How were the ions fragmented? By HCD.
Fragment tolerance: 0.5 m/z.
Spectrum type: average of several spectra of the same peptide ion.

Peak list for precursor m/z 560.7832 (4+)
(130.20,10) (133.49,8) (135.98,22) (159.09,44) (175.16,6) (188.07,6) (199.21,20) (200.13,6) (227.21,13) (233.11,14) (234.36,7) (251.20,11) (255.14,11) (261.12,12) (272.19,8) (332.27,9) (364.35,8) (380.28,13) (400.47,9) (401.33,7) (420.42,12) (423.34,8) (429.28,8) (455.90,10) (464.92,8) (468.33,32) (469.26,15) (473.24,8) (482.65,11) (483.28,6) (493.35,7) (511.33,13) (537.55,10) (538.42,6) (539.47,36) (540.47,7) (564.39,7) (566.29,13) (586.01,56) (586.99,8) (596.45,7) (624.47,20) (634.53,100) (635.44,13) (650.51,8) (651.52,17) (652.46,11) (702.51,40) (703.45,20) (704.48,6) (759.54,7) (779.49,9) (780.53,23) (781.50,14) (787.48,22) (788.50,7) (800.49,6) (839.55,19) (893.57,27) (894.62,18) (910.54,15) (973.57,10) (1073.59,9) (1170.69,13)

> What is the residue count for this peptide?
It has 18 residues.

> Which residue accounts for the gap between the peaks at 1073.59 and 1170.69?
The match is proline (P): gap 97.10, residue mass 97.05.

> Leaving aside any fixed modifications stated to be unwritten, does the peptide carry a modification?
No, there is none to report.

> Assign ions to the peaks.
175.16: y1 +R | 272.19: y2 +P | 468.33: y4 +PV | 539.47: y5 +A | 702.51: y6 +Y | 839.55: y7 +H | 420.42: y7^2 | 910.54: y8 +A | 455.90: y8^2 | 1073.59: y9 +Y | 537.55: y9^2 | 1170.69: y10 +P | 586.01: y10^2 | 634.53: y11^2 +P | 423.34: y11^3 | 261.12: b2 +ME | 511.33: b4 +LH | 624.47: b5 +L | 787.48: b6 +Y | 973.57: b7 +W | 255.14: y2-NH3 | 893.57: y8-NH3 | 493.35: b4-H2O | 233.11: a2 | 483.28: a4 | 596.45: a5 | 759.54: a6 | 159.09: immonium W | 540.47: y5+i | 703.45: y6+i | 788.50: b6+i | 894.62: y8-NH3+i

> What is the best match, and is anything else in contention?
1. MELHLYWPPYAHYAPVPR - 99%

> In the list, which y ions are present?
y1, y2, y4, y5, y6, y7, y8, y9, y10 and y11.

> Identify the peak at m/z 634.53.
You are looking at y11^2 at m/z 634.53, which corresponds to the last 11 residues (PPYAHYAPVPR), charge 2+.

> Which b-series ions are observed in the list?
b2, b4, b5, b6 and b7.

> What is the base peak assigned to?
m/z 634.53 is labelled y11^2, which refers to the last 11 residues (PPYAHYAPVPR), charge 2+.